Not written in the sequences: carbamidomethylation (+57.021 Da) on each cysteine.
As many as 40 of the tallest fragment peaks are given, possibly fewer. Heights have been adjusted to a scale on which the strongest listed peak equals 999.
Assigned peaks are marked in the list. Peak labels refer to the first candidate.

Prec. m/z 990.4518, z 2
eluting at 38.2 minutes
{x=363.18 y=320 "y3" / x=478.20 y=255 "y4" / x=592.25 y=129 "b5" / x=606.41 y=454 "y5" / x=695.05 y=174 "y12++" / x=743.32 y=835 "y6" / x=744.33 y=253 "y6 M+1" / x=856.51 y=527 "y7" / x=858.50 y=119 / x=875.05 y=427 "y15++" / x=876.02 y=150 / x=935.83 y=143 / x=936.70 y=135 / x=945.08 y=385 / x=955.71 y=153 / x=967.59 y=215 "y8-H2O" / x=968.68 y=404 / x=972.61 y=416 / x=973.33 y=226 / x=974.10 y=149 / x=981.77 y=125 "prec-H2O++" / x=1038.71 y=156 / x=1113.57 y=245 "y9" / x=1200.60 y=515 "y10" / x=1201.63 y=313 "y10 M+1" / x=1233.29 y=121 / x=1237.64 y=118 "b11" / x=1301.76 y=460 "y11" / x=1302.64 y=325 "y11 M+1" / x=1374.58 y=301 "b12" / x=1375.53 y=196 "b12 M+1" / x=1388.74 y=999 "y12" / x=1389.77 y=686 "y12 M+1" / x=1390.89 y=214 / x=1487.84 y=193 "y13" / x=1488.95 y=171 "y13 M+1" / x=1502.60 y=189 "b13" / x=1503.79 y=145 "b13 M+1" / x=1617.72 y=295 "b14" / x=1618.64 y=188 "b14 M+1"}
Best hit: ACCTVSTSQELHKDTSR (99%)
Modified residues: only the fixed ones; Formula: C77H130N26O31S2; Mass error: +2.7 ppm; Bonds covered: 11 of 16; Neutral mass: 1978.889 Da; Stretches of unproven order: A1-C2, C3-T4, Q9-E10, T15-R17

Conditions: The sample under study is from Canis lupus familiaris. The protein sample was treated with trypsin for digestion. The experiment used LTQ Orbitrap Elite as its mass spectrometer. Fragment masses are of low resolution, good to about 0.5 m/z.